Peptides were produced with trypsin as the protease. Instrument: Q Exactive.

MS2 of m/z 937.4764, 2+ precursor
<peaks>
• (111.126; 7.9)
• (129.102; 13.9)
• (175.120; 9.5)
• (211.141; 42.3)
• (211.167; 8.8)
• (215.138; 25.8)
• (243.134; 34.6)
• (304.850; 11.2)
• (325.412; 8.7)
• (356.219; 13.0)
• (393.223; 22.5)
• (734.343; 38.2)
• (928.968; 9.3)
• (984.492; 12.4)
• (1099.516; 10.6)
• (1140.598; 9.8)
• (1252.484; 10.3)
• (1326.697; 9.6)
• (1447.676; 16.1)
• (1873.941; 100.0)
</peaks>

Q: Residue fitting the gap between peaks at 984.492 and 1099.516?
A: The gap amounts to 115.024; the matching residue is aspartate (D) at residue mass 115.027.

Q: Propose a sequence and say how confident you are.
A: EILAGKYDHLPEDAFR
Probability: 0.99
Other candidates: none in contention

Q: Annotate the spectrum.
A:
- precursor, 1873.941
- y6, 734.343
- b2, 243.134
- a2, 215.138
- y3, 393.223
- y12, 1447.676
- b3, 356.219
- y8, 984.492
- y9, 1099.516
- b10, 1140.598
- y1, 175.120
- precursor-NH3²⁺, 928.968

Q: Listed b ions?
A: b2, b3 and b10.